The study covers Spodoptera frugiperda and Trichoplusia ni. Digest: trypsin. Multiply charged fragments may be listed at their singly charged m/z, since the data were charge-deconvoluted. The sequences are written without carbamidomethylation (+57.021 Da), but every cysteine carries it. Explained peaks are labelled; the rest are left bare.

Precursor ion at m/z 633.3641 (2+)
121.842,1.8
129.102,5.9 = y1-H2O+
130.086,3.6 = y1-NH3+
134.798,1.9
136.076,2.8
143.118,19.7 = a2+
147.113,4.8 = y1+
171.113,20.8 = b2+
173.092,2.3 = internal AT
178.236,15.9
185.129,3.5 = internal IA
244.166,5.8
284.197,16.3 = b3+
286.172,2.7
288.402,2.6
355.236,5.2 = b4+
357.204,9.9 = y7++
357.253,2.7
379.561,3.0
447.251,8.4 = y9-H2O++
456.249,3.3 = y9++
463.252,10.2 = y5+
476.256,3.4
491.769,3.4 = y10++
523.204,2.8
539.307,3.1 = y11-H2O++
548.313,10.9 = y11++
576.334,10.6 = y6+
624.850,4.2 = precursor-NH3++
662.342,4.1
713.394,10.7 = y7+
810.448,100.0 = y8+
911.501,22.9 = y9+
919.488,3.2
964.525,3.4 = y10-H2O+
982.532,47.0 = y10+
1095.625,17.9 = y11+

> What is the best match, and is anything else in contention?
AVIATPHLGASTK
Conf.: confident